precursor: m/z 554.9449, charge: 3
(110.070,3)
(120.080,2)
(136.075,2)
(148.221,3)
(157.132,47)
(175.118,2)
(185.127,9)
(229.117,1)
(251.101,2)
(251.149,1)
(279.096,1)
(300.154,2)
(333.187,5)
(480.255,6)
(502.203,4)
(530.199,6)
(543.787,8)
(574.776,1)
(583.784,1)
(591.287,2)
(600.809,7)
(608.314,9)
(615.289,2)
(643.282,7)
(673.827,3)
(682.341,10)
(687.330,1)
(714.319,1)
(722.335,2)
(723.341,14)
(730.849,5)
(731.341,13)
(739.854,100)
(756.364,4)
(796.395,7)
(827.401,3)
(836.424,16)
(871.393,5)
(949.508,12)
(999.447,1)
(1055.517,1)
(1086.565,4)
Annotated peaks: {"110.070": "imm H", "120.080": "imm F", "136.075": "imm Y", "157.132": "a2", "175.118": "y1", "185.127": "b2", "229.117": "internal ID", "251.101": "internal DY-CO", "251.149": "internal HL", "279.096": "internal DY", "300.154": "b3", "333.187": "y3", "480.255": "y4", "530.199": "internal DYNH", "543.787": "y9^2", "591.287": "y5-NH3", "600.809": "y10^2", "608.314": "y5", "673.827": "y11-NH3^2", "682.341": "y11^2", "714.319": "b6", "723.341": "y6", "730.849": "y12-H2O^2", "731.341": "y12-NH3^2", "739.854": "y12^2", "796.395": "y13^2", "827.401": "b7", "836.424": "y7", "949.508": "y8", "1055.517": "b9", "1086.565": "y9"}
Top hit: AIDYNHLIDQFGTR
Estimated confidence: almost certain, 99%
Lower-ranked matches: nothing close
Monoisotopic mass: 1661.8162 Da; Error: -2.0 ppm; Bonds covered: 12 of 13; Precursor neutral mass: 1661.813 Da

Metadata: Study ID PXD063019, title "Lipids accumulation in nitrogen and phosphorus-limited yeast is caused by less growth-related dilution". Species in the dataset: Yarrowia lipolytica and Rhodotorula toruloides. Sample conditions: strain: IFO0880; material: cells; method: label-free data-dependent acquisition, Orbitrap Fusion Lumos. Cleavage enzyme: trypsin. Fragmentation | HCD.